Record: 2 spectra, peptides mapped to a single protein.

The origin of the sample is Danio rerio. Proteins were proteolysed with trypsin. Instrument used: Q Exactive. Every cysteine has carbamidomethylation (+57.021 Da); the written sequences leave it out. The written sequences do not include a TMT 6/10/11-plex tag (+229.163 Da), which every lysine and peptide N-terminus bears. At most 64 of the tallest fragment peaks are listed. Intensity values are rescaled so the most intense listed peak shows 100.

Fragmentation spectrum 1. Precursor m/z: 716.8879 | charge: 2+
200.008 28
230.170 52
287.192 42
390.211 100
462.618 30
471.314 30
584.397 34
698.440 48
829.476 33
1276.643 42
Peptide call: GLAINMVDSQR 99%
Peak annotations: whole tag 230.170, b_1 287.192, y_3 390.211, b_3 471.314, b_4 584.397, b_5 698.440, b_6 829.476

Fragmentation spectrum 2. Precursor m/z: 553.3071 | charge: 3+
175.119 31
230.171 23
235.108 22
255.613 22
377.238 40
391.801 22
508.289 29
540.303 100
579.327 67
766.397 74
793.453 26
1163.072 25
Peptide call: FYPEVTLAYAVR 99%
Peak annotations: y_1 175.119, whole tag 230.171, internal AY 235.108, b_1 377.238, y_4 508.289, b_2 540.303, y_5 579.327, b_4 766.397, y_7 793.453

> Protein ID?
RNA helicase (ddx19a, B3DFU8).

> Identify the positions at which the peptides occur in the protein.
FYPEVTLAYAVR (180-191), GLAINMVDSQR (429-439).

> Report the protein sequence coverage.
A total of 23 of 471 residues (5%).